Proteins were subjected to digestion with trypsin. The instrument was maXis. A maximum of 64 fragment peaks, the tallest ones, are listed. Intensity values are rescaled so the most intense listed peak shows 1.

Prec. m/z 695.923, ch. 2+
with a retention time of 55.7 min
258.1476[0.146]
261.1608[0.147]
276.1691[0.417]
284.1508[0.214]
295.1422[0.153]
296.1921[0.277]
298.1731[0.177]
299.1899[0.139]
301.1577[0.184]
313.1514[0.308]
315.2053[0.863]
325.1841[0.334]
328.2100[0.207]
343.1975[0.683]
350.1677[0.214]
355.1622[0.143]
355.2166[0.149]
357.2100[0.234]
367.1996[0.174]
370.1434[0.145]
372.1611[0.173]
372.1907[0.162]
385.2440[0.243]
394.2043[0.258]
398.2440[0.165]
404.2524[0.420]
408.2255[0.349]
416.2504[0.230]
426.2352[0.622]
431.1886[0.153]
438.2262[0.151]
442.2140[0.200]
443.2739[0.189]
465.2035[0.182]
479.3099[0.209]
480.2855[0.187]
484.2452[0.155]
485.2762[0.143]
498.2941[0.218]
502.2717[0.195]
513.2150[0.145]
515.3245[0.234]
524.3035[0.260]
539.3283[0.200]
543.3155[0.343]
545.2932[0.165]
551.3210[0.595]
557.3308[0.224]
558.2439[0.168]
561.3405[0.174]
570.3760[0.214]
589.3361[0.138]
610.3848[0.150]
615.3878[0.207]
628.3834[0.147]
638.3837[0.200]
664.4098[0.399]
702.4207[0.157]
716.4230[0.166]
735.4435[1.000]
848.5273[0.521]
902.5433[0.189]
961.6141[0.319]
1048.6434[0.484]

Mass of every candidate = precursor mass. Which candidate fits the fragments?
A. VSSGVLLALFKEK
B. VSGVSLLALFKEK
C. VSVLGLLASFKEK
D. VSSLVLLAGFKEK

Best fit: B

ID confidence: 99%
Matched peaks: 735.4435 y(6) | 315.2053 a(4) | 343.1975 b(4) | 551.3210 y(4) | 848.5273 y(7) | 1048.6434 y(9) | 404.2524 y(3) | 664.4098 y(5) | 543.3155 b(6) | 961.6141 y(8) | 385.2440 SLLA internal | 515.3245 a(6) | 416.2504 y(7)-17(2+) | 638.3837 b(7)-18 | 258.1476 y(2)-18